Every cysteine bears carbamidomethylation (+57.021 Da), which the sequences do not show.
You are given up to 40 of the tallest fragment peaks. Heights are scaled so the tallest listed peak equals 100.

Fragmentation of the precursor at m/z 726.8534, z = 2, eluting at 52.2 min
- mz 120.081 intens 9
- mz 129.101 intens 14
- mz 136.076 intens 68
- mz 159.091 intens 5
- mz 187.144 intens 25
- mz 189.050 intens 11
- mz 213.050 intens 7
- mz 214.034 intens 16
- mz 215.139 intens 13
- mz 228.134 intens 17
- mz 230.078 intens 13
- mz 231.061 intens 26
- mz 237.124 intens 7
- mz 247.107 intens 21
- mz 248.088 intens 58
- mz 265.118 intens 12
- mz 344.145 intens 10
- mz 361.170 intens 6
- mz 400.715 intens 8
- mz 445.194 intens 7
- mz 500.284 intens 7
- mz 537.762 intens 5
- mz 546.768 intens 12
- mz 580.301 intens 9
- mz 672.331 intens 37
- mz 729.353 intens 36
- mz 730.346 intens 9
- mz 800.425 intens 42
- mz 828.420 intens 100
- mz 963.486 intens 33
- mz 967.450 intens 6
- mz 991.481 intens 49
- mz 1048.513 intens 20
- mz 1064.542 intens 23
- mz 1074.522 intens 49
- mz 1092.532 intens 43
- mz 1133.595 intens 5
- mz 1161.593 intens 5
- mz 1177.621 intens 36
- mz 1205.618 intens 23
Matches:
- LRTEGDGVYTLND [99%]
Modifications: none; Explained intensity: 86%; Cleavages seen: 7 of 12; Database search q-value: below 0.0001; Precursor neutral mass: 1451.692 Da; Cleavage: one end was not made by the enzyme
Assigned peaks: 136.076 (Y immonium), 187.144 (internal TL-CO), 215.139 (internal TL), 228.134 (internal LN), 230.078 (y2-H2O), 231.061 (y2-NH3), 237.124 (internal YT-CO), 247.107 (internal YT-H2O), 248.088 (y2), 265.118 (internal YT), 344.145 (y3-NH3), 361.170 (y3), 445.194 (y4-NH3), 500.284 (b4), 537.762 (b10-H2O²⁺), 546.768 (b10²⁺), 672.331 (b6), 729.353 (b7), 800.425 (a8), 828.420 (b8), 963.486 (a9), 991.481 (b9), 1064.542 (a10), 1074.522 (b10-H2O), 1092.532 (b10), 1177.621 (a11), 1205.618 (b11)

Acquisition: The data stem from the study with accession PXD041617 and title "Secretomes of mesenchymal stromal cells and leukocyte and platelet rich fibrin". Sample: Homo sapiens. The study compares the secreted proteome of human bone marrow mesenchymal stromal cells with that of leukocyte- and platelet-rich fibrin, an established growth-factor therapy, in the context of wound healing and regeneration. Conditioned media from three donors per group were analysed by label-free quantitative proteomics, with an additional pooled sample per group. Experimental condition: material: L-PRF conditioned medium; extract: conditioned medium, 3 kDa ultrafiltration. The protease used was trypsin. Fragmentation: HCD; instrument: LTQ Orbitrap Elite.